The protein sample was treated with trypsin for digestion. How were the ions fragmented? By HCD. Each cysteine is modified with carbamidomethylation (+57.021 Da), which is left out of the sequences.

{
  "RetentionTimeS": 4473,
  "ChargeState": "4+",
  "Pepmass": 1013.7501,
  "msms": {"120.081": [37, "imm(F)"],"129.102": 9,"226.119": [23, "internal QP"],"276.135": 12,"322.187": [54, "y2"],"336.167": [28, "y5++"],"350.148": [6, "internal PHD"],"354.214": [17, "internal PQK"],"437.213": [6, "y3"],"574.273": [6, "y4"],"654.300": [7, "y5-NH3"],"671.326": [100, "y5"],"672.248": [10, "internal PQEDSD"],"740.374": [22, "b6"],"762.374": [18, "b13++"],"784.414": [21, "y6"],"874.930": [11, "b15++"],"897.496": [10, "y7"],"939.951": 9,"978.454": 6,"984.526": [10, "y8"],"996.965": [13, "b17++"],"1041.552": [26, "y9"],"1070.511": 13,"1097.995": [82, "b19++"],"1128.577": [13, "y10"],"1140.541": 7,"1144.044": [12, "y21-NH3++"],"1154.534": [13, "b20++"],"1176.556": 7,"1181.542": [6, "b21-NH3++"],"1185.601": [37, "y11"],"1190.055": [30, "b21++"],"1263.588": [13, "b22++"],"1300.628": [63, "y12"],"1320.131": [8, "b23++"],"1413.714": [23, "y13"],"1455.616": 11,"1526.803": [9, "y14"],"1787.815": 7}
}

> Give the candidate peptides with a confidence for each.
(pyro)-QQPQKFPEALRGCPQEDSDIAFLIDGSGSIIPHDFR
P(correct): 0.99